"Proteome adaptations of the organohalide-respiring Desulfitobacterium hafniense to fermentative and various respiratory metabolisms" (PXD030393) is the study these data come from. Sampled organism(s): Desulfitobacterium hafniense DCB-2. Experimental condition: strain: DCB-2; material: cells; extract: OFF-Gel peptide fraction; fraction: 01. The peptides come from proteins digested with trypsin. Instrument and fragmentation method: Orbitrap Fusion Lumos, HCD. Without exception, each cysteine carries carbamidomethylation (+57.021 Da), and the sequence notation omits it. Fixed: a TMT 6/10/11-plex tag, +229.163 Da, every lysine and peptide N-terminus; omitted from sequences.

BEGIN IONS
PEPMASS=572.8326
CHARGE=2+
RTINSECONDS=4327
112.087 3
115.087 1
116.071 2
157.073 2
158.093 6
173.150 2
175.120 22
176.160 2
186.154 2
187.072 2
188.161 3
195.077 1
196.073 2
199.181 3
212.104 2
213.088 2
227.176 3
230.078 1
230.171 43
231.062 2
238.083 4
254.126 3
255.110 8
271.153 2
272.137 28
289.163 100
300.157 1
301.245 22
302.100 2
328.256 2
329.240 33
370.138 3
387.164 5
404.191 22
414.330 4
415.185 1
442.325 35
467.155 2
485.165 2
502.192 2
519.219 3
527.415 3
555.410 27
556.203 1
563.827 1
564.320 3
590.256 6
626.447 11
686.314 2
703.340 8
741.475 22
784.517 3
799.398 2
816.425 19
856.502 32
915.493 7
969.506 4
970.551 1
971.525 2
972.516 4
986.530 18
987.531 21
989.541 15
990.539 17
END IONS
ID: VLLADDNR [secure, 99%]
Modifications: only the fixed ones
Elemental formula: C46[13C]4H86N13[15N]O16
Calculated monoisotopic mass: 1143.6451 Da
Precursor mass error: +4.9 ppm
Bond coverage: 7 of 7
Protein: Stage 0 sporulation protein A homolog (Dhaf_3481, B8FQ38)
Neutral mass: 1143.651 Da
Stretches of unproven order: none
Annotated peaks:
mz,ion
112.087,imm(R-NH3)
158.093,y1-NH3
175.120,y1
187.072,AD internal
199.181,LL-CO internal
227.176,LL internal
230.078,DN internal
230.171,tag ion
231.062,DD internal
271.153,y2-H2O
272.137,y2-NH3
289.163,y2
300.157,LAD internal
301.245,a1
302.100,ADD internal
329.240,b1
387.164,y3-NH3
404.191,y3
414.330,a2
415.185,LADD internal
442.325,b2
502.192,y4-NH3
519.219,y4
527.415,a3
555.410,b3
563.827,precursor-H2O++
564.320,precursor-NH3++
590.256,y5
626.447,b4
686.314,y6-NH3
703.340,y6
741.475,b5
799.398,y7-NH3
816.425,y7
856.502,b6
970.551,b7